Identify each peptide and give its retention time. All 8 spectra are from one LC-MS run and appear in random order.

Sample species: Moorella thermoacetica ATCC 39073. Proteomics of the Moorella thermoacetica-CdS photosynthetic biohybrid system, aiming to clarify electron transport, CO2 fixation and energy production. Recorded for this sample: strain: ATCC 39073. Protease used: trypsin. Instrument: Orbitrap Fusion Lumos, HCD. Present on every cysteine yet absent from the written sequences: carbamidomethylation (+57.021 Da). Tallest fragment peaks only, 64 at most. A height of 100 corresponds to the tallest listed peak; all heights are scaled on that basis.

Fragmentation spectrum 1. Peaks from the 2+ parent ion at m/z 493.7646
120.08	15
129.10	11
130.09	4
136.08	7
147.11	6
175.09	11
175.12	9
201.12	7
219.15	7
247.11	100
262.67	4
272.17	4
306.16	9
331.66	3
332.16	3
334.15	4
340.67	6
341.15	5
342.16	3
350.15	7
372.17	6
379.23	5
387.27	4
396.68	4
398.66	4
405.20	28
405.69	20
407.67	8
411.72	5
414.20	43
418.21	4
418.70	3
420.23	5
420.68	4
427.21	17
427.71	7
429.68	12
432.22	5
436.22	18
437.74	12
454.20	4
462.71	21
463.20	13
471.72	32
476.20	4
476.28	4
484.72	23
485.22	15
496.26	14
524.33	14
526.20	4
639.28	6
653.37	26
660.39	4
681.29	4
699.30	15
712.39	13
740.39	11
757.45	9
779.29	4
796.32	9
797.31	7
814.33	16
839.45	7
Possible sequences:
* FWEHVLR - near certain, 99%
Peak labels: immonium F = 120.08 | y(1) = 175.12 | y(4)++ = 262.67 | a(2) = 306.16 | b(2) = 334.15 | y(3) = 387.27 | y(6)-NH3++ = 411.72 | y(6)++ = 420.23 | y(4) = 524.33 | y(5) = 653.37 | y(6) = 839.45
Eluted at 45.9 min

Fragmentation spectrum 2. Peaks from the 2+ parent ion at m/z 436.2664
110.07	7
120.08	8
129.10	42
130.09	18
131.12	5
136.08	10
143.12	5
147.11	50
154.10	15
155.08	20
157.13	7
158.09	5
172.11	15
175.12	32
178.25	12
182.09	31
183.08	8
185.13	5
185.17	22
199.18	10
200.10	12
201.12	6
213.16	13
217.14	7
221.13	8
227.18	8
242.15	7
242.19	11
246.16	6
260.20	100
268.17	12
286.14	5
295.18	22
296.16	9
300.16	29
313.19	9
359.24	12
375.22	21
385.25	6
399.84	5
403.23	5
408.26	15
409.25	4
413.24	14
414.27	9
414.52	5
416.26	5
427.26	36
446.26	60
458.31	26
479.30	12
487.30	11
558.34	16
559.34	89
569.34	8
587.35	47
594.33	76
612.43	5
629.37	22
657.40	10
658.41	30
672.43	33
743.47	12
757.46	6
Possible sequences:
* QAILADLK - near certain, 99%
Peak labels: y(1)-H2O = 129.10 | y(1)-NH3 = 130.09 | y(1) = 147.11 | internal AI-CO = 157.13 | a(2) = 172.11 | b(2)-H2O = 182.09 | b(2)-NH3 = 183.08 | internal AI = 185.13 | internal IL-CO = 199.18 | b(2) = 200.10 | internal IL = 227.18 | y(2)-H2O = 242.19 | y(2) = 260.20 | b(3)-H2O = 295.18 | b(3)-NH3 = 296.16 | internal LAD = 300.16 | b(3) = 313.19 | y(3) = 375.22 | b(4)-H2O = 408.26 | internal ILAD = 413.24 | p-H2O++ = 427.26 | y(4) = 446.26 | b(5)-H2O = 479.30 | y(5) = 559.34 | b(6)-H2O = 594.33 | y(6) = 672.43 | y(7) = 743.47
Apparently also in the isolation window: DGLEVIAR [z=2] - y(1) = 175.12 | y(2) = 246.16 | b(3) = 286.14 | y(3) = 359.24 | y(4) = 458.31 | y(5) = 587.35 | y(7) = 757.46
Eluted at 43.6 min

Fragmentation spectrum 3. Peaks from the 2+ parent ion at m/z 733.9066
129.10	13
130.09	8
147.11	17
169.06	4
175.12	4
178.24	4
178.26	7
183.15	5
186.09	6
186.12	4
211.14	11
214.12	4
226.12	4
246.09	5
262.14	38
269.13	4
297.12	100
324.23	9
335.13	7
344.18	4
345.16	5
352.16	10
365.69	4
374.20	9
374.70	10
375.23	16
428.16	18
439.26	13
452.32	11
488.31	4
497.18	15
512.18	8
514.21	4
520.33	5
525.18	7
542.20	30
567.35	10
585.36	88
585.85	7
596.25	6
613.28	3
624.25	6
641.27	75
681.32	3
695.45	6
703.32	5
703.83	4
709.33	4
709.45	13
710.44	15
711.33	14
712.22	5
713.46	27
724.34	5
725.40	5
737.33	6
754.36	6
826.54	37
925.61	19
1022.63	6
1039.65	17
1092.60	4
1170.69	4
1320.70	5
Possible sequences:
* (pyro)-QGQMNVLKPLIDK - near certain, 99%
Peak labels: y(1)-H2O = 129.10 | y(1)-NH3 = 130.09 | y(1) = 147.11 | b(2) = 169.06 | internal PL-CO = 183.15 | internal GQ = 186.09 | internal NV-CO = 186.12 | internal PL = 211.14 | internal NV = 214.12 | internal MN = 246.09 | y(2) = 262.14 | a(3) = 269.13 | b(3) = 297.12 | internal PLI = 324.23 | internal MNV = 345.16 | y(3) = 375.23 | b(4) = 428.16 | internal PLID = 439.26 | internal LKPL = 452.32 | y(4) = 488.31 | a(5) = 514.21 | y(9)++ = 520.33 | b(5)-NH3 = 525.18 | b(5) = 542.20 | y(5)-H2O = 567.35 | y(5) = 585.36 | y(10)++ = 585.85 | a(6) = 613.28 | b(6)-NH3 = 624.25 | b(6) = 641.27 | y(6)-H2O = 695.45 | y(6) = 713.46 | b(7)-NH3 = 737.33 | b(7) = 754.36 | y(7) = 826.54 | y(8) = 925.61 | y(9)-NH3 = 1022.63 | y(9) = 1039.65 | y(10) = 1170.69 | b(12) = 1320.70
Eluted at 79.7 min

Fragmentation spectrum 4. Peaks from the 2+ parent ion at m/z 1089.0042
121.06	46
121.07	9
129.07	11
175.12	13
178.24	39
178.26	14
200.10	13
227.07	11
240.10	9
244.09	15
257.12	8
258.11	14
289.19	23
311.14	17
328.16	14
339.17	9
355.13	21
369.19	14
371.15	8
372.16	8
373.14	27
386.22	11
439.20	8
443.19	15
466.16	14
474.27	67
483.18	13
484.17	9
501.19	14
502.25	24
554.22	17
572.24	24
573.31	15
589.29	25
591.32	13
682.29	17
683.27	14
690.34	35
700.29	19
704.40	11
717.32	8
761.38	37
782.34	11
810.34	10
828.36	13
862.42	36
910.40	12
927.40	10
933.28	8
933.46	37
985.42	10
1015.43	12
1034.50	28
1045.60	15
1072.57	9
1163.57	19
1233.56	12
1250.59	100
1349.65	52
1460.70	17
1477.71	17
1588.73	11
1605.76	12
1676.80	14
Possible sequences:
* GAEDQAQQVSETATATDGQAAK - near certain, 99%
Peak labels: b(2) = 129.07 | internal QA = 200.10 | b(3)-H2O = 240.10 | internal DQ = 244.09 | internal QQ = 257.12 | b(3) = 258.11 | y(3) = 289.19 | internal QAQ = 328.16 | b(4)-H2O = 355.13 | b(4) = 373.14 | internal DQAQ = 443.19 | y(5) = 474.27 | b(5)-H2O = 483.18 | b(5)-NH3 = 484.17 | b(5) = 501.19 | b(6)-H2O = 554.22 | b(6) = 572.24 | y(6) = 589.29 | b(7)-H2O = 682.29 | b(7)-NH3 = 683.27 | y(7) = 690.34 | b(7) = 700.29 | y(8) = 761.38 | b(8)-H2O = 810.34 | b(8) = 828.36 | y(9) = 862.42 | b(9)-NH3 = 910.40 | y(10) = 933.46 | y(11) = 1034.50 | y(12) = 1163.57 | y(13)-NH3 = 1233.56 | y(13) = 1250.59 | y(14) = 1349.65 | y(15)-NH3 = 1460.70 | y(15) = 1477.71 | b(16) = 1588.73 | y(16) = 1605.76 | y(17) = 1676.80
Eluted at 36.6 min

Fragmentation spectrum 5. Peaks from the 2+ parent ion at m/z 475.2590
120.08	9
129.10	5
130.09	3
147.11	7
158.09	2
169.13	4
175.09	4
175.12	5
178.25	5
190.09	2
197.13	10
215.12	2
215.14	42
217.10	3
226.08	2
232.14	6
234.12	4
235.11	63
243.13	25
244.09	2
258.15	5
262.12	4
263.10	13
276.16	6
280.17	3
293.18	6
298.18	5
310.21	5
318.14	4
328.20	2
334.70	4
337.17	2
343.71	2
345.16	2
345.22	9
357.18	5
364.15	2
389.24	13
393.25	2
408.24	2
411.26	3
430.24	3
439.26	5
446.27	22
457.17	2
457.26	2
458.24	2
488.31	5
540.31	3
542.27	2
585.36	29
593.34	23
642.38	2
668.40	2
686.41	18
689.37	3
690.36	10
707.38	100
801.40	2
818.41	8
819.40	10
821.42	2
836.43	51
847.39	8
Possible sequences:
* IENFTLGR - near certain, 99%
Peak labels: immonium F = 120.08 | y(1)-NH3 = 158.09 | y(1) = 175.12 | y(2)-NH3 = 215.12 | a(2) = 215.14 | internal EN-H2O = 226.08 | y(2) = 232.14 | internal NF-CO = 234.12 | b(2) = 243.13 | internal EN = 244.09 | internal NF = 262.12 | y(3)-NH3 = 328.20 | y(3) = 345.22 | b(3) = 357.18 | y(4) = 446.27 | y(5) = 593.34 | y(6)-H2O = 689.37 | y(6)-NH3 = 690.36 | y(6) = 707.38 | y(7)-H2O = 818.41 | y(7)-NH3 = 819.40 | y(7) = 836.43
Apparently also in the isolation window: DFTPVIEK [z=2] - y(1) = 147.11 | b(2) = 263.10 | y(2) = 276.16 | b(3) = 364.15 | y(3) = 389.24 | y(4) = 488.31 | y(5) = 585.36 | y(6) = 686.41
Eluted at 46.4 min

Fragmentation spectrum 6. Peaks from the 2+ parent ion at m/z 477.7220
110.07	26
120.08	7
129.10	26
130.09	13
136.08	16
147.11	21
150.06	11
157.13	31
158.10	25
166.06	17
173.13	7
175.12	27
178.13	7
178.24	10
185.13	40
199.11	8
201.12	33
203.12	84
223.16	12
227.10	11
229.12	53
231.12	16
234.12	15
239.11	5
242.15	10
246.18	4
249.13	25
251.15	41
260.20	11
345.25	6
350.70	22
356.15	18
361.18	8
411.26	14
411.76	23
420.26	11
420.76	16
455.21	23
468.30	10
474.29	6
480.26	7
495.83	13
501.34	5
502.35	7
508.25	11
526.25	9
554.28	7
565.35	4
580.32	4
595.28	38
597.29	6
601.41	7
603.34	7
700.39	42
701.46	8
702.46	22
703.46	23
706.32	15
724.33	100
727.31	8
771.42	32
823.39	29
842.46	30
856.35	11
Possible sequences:
* MVESFGER - near certain, 99%
Peak labels: immonium F = 120.08 | y(1) = 175.12 | a(2) = 203.12 | b(2) = 231.12 | y(3) = 361.18 | y(4) = 508.25 | y(5) = 595.28 | y(6)-H2O = 706.32 | y(6) = 724.33 | y(7) = 823.39
Apparently also in the isolation window: IAAPEEVVK [z=2] - y(1) = 147.11 | b(2) = 185.13 | y(2) = 246.18 | y(4) = 474.29 | y(5) = 603.34 | y(6) = 700.39 | y(7) = 771.42 | y(8) = 842.46
Eluted at 28.5 min

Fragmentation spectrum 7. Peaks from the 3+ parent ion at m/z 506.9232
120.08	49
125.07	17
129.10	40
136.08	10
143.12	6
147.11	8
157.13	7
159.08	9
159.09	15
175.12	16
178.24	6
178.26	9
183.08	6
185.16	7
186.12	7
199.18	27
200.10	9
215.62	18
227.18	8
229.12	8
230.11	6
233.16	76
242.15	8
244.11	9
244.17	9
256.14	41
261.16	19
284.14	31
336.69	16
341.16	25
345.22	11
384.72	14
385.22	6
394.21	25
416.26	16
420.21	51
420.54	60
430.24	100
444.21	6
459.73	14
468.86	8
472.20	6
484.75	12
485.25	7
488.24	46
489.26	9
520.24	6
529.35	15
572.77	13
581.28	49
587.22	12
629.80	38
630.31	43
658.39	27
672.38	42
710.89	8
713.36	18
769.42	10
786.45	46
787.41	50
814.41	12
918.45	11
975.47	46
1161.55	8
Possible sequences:
* FLPWGMDGGKPGTR - near certain, 99%
Peak labels: immonium F = 120.08 | internal GT = 159.08 | immonium W = 159.09 | y(1) = 175.12 | internal GK = 186.12 | y(4)++ = 215.62 | a(2) = 233.16 | internal WG = 244.11 | internal PW-CO = 256.14 | b(2) = 261.16 | internal PW = 284.14 | y(7)++ = 336.69 | internal PWG = 341.16 | y(8)++ = 394.21 | y(12)+++ = 420.21 | y(12)+++ iso1 = 420.54 | y(4) = 430.24 | y(9)++ = 459.73 | internal PWGM = 472.20 | y(10)++ = 488.24 | y(11)-NH3++ = 572.77 | y(11)++ = 581.28 | y(12)++ = 629.80 | y(12)++ iso1 = 630.31 | y(7) = 672.38 | y(8) = 787.41 | y(9) = 918.45 | y(10) = 975.47 | y(11) = 1161.55
Apparently also in the isolation window: LLQEIAGLR [z=2] - b(2) = 227.18 | y(3) = 345.22 | y(4) = 416.26 | y(5) = 529.35 | y(6) = 658.39 | y(7) = 786.45
Eluted at 61.4 min

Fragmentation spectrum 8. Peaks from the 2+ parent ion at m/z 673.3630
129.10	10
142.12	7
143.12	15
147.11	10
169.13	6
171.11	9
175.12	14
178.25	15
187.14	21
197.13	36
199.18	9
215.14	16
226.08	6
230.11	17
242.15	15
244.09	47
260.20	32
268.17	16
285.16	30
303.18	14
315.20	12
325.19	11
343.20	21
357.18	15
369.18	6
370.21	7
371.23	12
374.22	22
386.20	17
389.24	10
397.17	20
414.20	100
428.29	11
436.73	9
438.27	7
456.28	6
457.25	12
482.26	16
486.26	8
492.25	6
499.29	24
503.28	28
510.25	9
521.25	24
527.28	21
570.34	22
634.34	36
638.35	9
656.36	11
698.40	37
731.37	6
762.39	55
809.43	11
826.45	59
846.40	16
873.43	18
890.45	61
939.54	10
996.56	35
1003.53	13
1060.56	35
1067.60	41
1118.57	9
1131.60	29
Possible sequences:
* LTAGLQQLM(ox)AGAR - very likely, 90%
Peak labels: y(1) = 175.12 | a(2) = 187.14 | b(2)-H2O = 197.13 | b(2) = 215.14 | internal TAG = 230.11 | internal AGL = 242.15 | b(3)-H2O = 268.17 | y(3) = 303.18 | a(4) = 315.20 | b(4)-H2O = 325.19 | b(4) = 343.20 | internal LQQ = 370.21 | y(4) = 374.22 | a(5) = 428.29 | b(5)-H2O = 438.27 | b(5) = 456.28 | y(5)-CH4SO = 457.25 | y(5) = 521.25 | y(6)-CH4SO = 570.34 | y(6) = 634.34 | y(7)-CH4SO = 698.40 | y(7) = 762.39 | y(8)-CH4SO = 826.45 | y(8)-NH3 = 873.43 | y(8) = 890.45 | y(9)-CH4SO = 939.54 | y(10)-CH4SO = 996.56 | y(9) = 1003.53 | y(10) = 1060.56 | y(11)-CH4SO = 1067.60 | y(11) = 1131.60
Eluted at 48.6 min